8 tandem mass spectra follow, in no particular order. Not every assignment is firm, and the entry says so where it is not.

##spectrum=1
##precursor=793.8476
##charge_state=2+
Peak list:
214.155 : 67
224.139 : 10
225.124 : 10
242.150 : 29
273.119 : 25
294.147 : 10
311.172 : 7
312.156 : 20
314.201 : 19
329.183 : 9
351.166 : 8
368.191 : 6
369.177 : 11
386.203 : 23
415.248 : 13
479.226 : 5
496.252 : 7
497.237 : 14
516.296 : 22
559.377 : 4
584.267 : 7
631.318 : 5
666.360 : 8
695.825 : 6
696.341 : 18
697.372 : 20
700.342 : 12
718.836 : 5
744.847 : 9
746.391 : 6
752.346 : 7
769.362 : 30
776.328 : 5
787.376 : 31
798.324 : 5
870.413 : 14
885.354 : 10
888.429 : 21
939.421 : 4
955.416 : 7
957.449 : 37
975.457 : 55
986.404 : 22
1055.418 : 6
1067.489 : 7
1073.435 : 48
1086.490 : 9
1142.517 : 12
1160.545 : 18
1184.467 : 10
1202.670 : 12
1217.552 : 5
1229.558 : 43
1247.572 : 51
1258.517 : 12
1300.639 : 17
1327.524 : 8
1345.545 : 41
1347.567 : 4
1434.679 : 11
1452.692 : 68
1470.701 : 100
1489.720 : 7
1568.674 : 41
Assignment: QLSGQSTSS[+79.9663]DTTYK[+4.0251] - fairly high
Matched peaks: {"214.155": "a2", "224.139": "b2-H2O", "225.124": "b2-NH3", "242.150": "b2", "273.119": "internal SGQ", "311.172": "b3-H2O", "312.156": "b3-NH3", "314.201": "y2", "329.183": "b3", "368.191": "b4-H2O", "369.177": "b4-NH3", "386.203": "b4", "415.248": "y3", "496.252": "b5-H2O", "497.237": "b5-NH3", "516.296": "y4", "584.267": "b6-NH3", "631.318": "y5", "700.342": "y6-H3PO4", "787.376": "y7-H3PO4", "798.324": "y6", "885.354": "y7", "888.429": "y8-H3PO4", "975.457": "y9-H3PO4", "986.404": "y8", "1055.418": "y9-H2O", "1073.435": "y9", "1160.545": "y11-H3PO4", "1184.467": "y10-NH3", "1247.572": "y12-H3PO4", "1258.517": "y11", "1327.524": "y12-H2O", "1345.545": "y12"}

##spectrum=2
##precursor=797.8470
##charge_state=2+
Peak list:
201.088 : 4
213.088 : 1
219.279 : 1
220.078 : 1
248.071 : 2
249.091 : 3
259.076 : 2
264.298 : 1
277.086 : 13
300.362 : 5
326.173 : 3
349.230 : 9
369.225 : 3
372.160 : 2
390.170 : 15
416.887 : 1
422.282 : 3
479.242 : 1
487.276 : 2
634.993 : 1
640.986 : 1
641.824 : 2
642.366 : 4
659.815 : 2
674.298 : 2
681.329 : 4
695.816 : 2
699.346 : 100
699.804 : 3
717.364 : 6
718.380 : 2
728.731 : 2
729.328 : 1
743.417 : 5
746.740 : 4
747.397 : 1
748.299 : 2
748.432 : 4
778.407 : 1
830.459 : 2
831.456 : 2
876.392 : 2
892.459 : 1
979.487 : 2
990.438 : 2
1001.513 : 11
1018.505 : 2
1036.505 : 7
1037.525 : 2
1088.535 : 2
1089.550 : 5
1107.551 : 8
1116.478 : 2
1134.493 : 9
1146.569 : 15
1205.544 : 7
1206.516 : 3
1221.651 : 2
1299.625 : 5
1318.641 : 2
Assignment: M[+15.9949]ELAGSNTTASS[+79.9663]PAR[+6.0201] - fairly high or M[+15.9949]ELAGSNTTAS[+79.9663]SPAR[+6.0201] - very low
Matched peaks, taking the likeliest candidate: {"213.088": "b2-CH4SO", "249.091": "a2", "259.076": "b2-H2O", "277.086": "b2", "326.173": "b3-CH4SO", "349.230": "y3", "372.160": "b3-H2O", "390.170": "b3", "659.815": "y13^2+", "674.298": "y6", "876.392": "y8", "892.459": "y9-H3PO4", "979.487": "y10-H3PO4", "990.438": "y9", "1036.505": "y11-H3PO4", "1107.551": "y12-H3PO4", "1116.478": "y11-H2O", "1134.493": "y11"}

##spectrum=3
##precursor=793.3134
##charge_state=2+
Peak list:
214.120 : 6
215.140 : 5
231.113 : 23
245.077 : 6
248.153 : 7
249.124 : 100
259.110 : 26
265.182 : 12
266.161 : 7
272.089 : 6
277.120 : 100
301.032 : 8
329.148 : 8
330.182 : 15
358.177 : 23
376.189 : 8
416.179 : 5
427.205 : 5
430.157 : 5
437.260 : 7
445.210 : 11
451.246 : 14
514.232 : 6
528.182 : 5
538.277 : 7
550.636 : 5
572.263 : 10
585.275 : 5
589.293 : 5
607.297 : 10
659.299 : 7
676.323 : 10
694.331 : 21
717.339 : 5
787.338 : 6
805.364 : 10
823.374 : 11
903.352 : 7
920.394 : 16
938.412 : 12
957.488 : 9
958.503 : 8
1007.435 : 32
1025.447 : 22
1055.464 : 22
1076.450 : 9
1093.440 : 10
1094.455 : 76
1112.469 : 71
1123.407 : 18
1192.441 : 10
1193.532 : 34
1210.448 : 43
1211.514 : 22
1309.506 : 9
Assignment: EFVSSDESS[+79.9663]SGENK[+4.0251] - medium or EFVSSDES[+79.9663]SSGENK[+4.0251] - very low
Matched peaks, taking the likeliest candidate: {"245.077": "internal DE", "248.153": "y2-NH3", "249.124": "a2", "259.110": "b2-H2O", "265.182": "y2", "277.120": "b2", "358.177": "b3-H2O", "376.189": "b3", "445.210": "b4-H2O", "451.246": "y4", "538.277": "y5", "607.297": "y6-H3PO4", "694.331": "y7-H3PO4", "823.374": "y8-H3PO4", "903.352": "y8-H2O", "938.412": "y9-H3PO4", "1025.447": "y10-H3PO4", "1112.469": "y11-H3PO4", "1123.407": "y10", "1192.441": "y11-H2O", "1210.448": "y11", "1211.514": "y12-H3PO4", "1309.506": "y12"}

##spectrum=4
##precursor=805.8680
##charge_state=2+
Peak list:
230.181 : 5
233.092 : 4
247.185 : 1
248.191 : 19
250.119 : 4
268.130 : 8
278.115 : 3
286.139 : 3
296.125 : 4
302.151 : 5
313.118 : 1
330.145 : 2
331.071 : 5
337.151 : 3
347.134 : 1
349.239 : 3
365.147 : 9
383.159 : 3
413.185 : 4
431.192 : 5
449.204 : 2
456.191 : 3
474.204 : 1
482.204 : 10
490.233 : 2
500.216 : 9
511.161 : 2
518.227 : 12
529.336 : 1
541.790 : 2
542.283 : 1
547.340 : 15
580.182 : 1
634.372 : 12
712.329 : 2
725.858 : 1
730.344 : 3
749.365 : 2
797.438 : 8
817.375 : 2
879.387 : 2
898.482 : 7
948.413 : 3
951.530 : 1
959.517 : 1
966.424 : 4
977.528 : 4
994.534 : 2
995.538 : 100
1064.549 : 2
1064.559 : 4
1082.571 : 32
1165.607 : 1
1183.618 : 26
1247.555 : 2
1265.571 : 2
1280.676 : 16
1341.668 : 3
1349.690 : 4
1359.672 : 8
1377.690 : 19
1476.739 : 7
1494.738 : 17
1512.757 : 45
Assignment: YS[+79.9663]PTSPTYSPTTPK[+4.0251] - high
Matched peaks: {"230.181": "y2-H2O", "233.092": "b2-H3PO4", "248.191": "y2", "268.130": "internal PTS-H2O", "286.139": "internal PTS", "330.145": "b3-H3PO4", "331.071": "b2", "349.239": "y3", "431.192": "b4-H3PO4", "449.204": "internal SPTY", "511.161": "b4-H2O", "518.227": "b5-H3PO4", "529.336": "y5-H2O", "541.790": "y10^2+", "547.340": "y5", "634.372": "y6", "797.438": "y7", "879.387": "b8-H3PO4", "898.482": "y8", "966.424": "b9-H3PO4", "977.528": "y9-H2O", "995.538": "y9", "1064.559": "y10-H2O", "1082.571": "y10", "1165.607": "y11-H2O", "1183.618": "y11", "1265.571": "b12-H3PO4", "1280.676": "y12", "1349.690": "y13-H3PO4"}

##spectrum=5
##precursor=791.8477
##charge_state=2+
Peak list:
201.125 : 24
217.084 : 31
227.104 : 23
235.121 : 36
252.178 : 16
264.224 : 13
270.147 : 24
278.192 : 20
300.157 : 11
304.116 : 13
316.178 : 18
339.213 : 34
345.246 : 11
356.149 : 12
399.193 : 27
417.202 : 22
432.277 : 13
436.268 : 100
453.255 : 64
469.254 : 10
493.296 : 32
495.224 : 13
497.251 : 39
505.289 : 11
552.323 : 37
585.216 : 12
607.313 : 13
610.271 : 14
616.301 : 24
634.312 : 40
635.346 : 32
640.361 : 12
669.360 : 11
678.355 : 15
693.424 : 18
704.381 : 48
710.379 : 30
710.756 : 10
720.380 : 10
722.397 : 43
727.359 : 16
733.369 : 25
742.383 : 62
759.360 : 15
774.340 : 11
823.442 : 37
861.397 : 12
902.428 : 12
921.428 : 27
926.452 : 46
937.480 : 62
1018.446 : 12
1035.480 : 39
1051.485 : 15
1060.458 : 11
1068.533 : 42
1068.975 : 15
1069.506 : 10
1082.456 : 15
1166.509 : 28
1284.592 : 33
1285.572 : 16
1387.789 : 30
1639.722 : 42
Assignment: LSSEMNTS[+79.9663]TVNSAR[+6.0201] - medium or LSSEMNTST[+79.9663]VNSAR[+6.0201] - very low
Matched peaks, taking the likeliest candidate: {"201.125": "b2", "252.178": "y2", "270.147": "b3-H2O", "304.116": "internal SSE", "339.213": "y3", "399.193": "b4-H2O", "417.202": "b4", "453.255": "y4", "469.254": "y9-H3PO4^2+", "552.323": "y5", "722.397": "y7-H3PO4", "823.442": "y8-H3PO4", "921.428": "y8", "937.480": "y9-H3PO4", "1018.446": "y9-NH3", "1035.480": "y9", "1068.533": "y10-H3PO4", "1166.509": "y10", "1284.592": "y12-H3PO4"}

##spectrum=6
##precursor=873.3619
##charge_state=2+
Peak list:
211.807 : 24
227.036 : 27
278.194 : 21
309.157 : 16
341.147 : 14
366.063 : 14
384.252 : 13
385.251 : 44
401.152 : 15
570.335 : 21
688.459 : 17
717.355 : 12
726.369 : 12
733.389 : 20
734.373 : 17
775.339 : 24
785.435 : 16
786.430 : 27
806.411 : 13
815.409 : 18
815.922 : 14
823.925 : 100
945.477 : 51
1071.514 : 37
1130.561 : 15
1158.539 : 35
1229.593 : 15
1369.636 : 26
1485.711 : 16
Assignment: ADMTASGS[+79.9663]PDYGQPHK[+4.0251] - fairly high
Matched peaks: {"385.251": "y3", "401.152": "b4-H2O", "570.335": "y5", "733.389": "y6", "945.477": "y8", "1071.514": "y10-H3PO4", "1158.539": "y11-H3PO4", "1229.593": "y12-H3PO4"}

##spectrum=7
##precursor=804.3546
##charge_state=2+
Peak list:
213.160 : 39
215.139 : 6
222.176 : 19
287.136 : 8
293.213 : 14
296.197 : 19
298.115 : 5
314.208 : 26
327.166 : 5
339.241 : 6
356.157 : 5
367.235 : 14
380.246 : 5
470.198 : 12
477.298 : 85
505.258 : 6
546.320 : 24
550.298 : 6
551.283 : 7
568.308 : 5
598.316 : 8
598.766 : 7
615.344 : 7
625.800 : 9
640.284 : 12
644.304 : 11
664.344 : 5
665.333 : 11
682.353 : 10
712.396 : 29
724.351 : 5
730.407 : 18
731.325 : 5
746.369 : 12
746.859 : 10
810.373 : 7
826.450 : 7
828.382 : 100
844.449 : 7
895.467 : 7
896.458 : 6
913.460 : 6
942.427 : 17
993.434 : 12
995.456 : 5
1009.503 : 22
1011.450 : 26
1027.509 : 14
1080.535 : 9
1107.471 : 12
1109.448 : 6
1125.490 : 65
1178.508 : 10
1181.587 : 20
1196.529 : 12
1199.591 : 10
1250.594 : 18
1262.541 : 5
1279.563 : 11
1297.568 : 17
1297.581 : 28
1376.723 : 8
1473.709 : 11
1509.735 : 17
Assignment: VLTANS[+79.9663]NPSS[+79.9663]PSAAK[+4.0251] - high
Matched peaks: {"213.160": "b2", "215.139": "internal LT", "222.176": "y2", "287.136": "internal TAN", "293.213": "y3", "296.197": "b3-H2O", "314.208": "b3", "327.166": "internal PSAA", "367.235": "b4-H2O", "380.246": "y4", "477.298": "y5", "546.320": "y6-H3PO4", "568.308": "b6-H3PO4", "598.766": "y12-H3PO4^2+", "682.353": "b7-H3PO4", "730.407": "y8-H3PO4", "731.325": "y7", "810.373": "y8-H2O", "828.382": "y8", "844.449": "y9-H3PO4", "942.427": "y9", "1011.450": "y10-H3PO4", "1125.490": "y11-H3PO4", "1196.529": "y12-H3PO4", "1297.568": "y13-H3PO4"}

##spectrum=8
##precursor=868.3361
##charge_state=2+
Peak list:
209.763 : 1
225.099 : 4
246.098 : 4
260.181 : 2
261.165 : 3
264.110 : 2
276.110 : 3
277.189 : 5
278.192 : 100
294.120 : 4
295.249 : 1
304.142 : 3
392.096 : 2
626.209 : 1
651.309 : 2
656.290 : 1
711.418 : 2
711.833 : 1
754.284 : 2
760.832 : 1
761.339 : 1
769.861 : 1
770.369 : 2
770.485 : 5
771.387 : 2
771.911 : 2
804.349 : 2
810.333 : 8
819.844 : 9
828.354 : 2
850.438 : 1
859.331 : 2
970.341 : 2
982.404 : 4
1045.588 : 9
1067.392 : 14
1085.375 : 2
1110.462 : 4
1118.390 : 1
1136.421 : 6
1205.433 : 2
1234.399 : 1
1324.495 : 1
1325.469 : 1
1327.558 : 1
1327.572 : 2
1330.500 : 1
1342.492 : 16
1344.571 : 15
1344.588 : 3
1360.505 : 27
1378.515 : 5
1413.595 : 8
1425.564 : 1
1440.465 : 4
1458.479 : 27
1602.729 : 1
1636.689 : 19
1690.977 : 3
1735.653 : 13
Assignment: HSS[+79.9663]PHQSEDEEDPR[+6.0201] - high
Matched peaks: {"225.099": "b2", "260.181": "y2-H2O", "261.165": "y2-NH3", "278.192": "y2", "294.120": "b3-H3PO4", "392.096": "b3", "626.209": "b5", "651.309": "y5", "656.290": "b6-H3PO4", "859.331": "precursor-H2O^2+", "970.341": "b8", "982.404": "y8", "1085.375": "b9", "1110.462": "y9", "1327.558": "y11-NH3", "1344.571": "y11", "1360.505": "b12-H3PO4", "1413.595": "y12-H3PO4", "1440.465": "b12-H2O", "1458.479": "b12"}

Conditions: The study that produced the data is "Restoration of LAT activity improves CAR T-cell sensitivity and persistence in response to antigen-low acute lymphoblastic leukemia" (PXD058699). Sample species: Homo sapiens. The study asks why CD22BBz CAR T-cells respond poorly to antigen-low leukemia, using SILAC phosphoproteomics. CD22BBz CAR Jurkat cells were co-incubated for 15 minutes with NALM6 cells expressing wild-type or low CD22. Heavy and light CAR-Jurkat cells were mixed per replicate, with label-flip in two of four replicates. Digestion of the proteins employed trypsin. The instrument used was Q Exactive HF-X. Processing: isotope clusters collapsed and converted to charge 1; other peaks left as measured.